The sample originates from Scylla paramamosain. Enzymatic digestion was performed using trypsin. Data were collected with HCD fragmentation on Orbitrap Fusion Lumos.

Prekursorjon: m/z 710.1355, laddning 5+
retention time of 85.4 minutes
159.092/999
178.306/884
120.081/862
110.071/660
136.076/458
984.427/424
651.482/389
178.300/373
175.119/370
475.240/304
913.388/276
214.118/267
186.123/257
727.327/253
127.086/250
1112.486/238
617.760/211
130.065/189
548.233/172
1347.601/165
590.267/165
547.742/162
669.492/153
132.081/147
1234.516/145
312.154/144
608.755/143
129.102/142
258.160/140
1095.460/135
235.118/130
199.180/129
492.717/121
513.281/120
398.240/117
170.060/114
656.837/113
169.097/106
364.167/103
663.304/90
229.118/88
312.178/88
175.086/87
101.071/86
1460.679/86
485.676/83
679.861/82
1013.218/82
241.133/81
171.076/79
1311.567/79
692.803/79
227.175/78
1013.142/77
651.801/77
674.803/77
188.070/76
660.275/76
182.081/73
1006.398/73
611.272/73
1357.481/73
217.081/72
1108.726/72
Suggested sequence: LDM[Oxidation]EEGRWNSILLDTFWVNVQAGEHDYHR
ID confidence: fairly confident
PTMs: oxidation on M3 | Elemental formula: C157H228N44O49S | Monoisotopic mass: 3545.6423 Da | Precursor mass error: -0.3 ppm | Explained intensity: 62% | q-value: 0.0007 | Order not shown by the fragments: L1-D2, M3-S10, L13-V18, N19-V20, G23-E24
Interpreted peaks: 101.071 is Imm-Q; 110.071 is Imm-H; 120.081 is Imm-F; 136.076 is Imm-Y; 159.092 is Imm-W; 175.119 is y1+; 186.123 is internal-VN-CO; 199.180 is internal-IL-CO; 214.118 is internal-VN; 217.081 is internal-DT; 227.175 is internal-IL; 229.118 is b2+; 312.154 is b3-CH4SO+; 312.178 is y2+; 364.167 is y5++; 475.240 is y3+; 492.717 is y8++; 547.742 is y9-H2O++; 548.233 is y9-NH3++; 590.267 is y4+; 608.755 is b10-H2O++; 617.760 is b10++; 663.304 is y11++; 727.327 is y5+; 913.388 is y7+; 984.427 is y8+; 1095.460 is y9-NH3+; 1112.486 is y9+; 1234.516 is b10+; 1347.601 is b11+; 1460.679 is b12+